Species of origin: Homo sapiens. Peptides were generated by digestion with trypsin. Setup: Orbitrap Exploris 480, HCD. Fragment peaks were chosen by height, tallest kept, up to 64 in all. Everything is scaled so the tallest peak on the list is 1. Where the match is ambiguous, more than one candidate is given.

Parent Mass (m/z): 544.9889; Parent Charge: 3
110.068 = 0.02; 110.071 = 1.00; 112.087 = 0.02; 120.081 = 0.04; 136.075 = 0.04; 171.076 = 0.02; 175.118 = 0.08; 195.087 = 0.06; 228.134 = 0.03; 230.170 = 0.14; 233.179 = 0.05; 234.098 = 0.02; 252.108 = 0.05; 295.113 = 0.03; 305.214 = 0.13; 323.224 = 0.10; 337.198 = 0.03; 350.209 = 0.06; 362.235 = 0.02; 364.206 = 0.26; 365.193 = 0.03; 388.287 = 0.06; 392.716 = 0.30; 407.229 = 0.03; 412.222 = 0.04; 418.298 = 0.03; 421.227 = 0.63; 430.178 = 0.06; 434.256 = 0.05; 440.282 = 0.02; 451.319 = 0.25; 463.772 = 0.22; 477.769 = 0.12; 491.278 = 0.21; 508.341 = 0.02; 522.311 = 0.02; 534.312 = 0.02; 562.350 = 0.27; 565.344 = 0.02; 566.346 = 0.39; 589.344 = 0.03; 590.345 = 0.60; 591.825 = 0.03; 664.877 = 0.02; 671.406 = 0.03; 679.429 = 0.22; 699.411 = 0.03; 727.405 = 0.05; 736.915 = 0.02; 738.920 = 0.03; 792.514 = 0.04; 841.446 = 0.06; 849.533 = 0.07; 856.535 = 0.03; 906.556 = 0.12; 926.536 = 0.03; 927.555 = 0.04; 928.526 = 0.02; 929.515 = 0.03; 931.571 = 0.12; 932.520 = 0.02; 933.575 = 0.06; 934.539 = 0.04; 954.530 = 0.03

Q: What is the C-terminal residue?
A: Lysine, written K.

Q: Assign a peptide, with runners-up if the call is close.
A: (+304.21)-EGVHGGLIN(+0.98)K(+304.21) [high]

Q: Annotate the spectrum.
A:
mz,ion
110.07,imm(H)
195.09,internal HG
228.13,internal GGL
252.11,internal HGG
305.21,tag ion
364.21,b(4)++
365.19,internal HGGL
392.72,b(5)++
412.22,b(6)-H2O++
421.23,b(6)++
434.26,b(1)+
451.32,y(1)+
477.77,b(7)++
491.28,b(2)+
522.31,y(7)++
534.31,b(8)++
562.35,a(3)+
566.35,y(2)+
590.35,b(3)+
591.83,b(9)++
679.43,y(3)+
699.41,a(4)+
727.41,b(4)+
792.51,y(4)+
841.45,b(6)+
849.53,y(5)+
906.56,y(6)+
926.54,a(7)+
954.53,b(7)+